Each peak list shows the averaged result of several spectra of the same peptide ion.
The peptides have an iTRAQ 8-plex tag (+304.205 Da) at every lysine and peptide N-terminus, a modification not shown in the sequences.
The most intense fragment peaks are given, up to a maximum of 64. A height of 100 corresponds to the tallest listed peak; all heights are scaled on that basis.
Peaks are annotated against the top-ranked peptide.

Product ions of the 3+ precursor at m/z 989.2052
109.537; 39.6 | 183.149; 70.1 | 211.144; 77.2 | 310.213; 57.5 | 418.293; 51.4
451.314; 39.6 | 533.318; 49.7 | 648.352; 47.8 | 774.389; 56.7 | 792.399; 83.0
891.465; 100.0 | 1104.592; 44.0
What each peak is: 183.149 [internal-PI-CO], 211.144 [internal-PI], 310.213 [internal-VPI], 418.293 [b_1], 451.314 [y_1], 533.318 [b_2], 648.352 [b_3], 774.389 [b_5-H2O], 792.399 [b_5], 891.465 [b_6]
Putative peptide: LDDGSVVNMSVPIVLAIDDEQK (90%)
Matched intensity: 88%
Cleavages seen: 6 of 21
Source protein: ATP sulfurylase 1, chloroplastic (APS1, Q9LIK9)
Position in protein: 122-143

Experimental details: Sample organism: Arabidopsis thaliana. MS/MS fragmentation: HCD.